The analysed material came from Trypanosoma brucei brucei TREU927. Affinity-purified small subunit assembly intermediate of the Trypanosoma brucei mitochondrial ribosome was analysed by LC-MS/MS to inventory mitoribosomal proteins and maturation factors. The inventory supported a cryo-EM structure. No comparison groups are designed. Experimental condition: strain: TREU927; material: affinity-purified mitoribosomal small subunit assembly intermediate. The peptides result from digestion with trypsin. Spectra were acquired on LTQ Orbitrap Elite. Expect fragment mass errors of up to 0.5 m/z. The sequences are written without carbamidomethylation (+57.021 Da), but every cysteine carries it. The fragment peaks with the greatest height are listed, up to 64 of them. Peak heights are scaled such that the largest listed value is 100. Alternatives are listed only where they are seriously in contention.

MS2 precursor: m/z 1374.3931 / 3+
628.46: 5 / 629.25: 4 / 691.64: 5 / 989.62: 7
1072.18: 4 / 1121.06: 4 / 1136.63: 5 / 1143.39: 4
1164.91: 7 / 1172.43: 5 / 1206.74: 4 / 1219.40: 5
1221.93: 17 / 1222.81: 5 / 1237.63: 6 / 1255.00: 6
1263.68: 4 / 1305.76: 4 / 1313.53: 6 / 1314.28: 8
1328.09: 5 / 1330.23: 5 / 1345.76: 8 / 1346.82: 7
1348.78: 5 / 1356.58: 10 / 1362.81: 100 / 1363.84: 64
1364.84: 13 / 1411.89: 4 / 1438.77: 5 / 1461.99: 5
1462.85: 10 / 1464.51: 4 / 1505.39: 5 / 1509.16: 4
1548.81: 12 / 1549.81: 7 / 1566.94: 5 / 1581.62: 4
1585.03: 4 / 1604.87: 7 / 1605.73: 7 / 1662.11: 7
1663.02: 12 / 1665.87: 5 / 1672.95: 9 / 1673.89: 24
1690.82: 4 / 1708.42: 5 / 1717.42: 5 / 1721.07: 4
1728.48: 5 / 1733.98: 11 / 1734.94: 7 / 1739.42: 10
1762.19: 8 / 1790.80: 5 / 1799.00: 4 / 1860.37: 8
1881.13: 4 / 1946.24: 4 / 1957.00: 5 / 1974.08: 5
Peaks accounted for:
y9+: 989.62
y12+: 1362.81
y13+: 1461.99
y14+: 1548.81
y15+: 1662.11
y32++: 1672.95
b26++: 1330.23
y12-NH3+: 1345.76
b15-H2O+: 1604.87
b16-NH3+: 1733.98
y12-NH3+ 13C: 1346.82
y12+ 13C: 1363.84
y14+ 13C: 1549.81
b15-H2O+ 13C: 1605.73
b16-NH3+ 13C: 1734.94
Peptide call: QSMQGLMPLLSLHADQPIGAGDVVLSVPYLSTLNAQTVR as its M+1 isotope (prob. 30%); QSMQ[Deamidated]GLMPLLSLHADQPIGAGDVVLSVPYLSTLNAQTVR (prob. 15%); Q[Deamidated]SMQGLMPLLSLHADQPIGAGDVVLSVPYLSTLNAQTVR (prob. 5%); QSMQGLMPLLSLHADQ[Deamidated]PIGAGDVVLSVPYLSTLNAQTVR (prob. 5%); something unlisted (prob. 45%)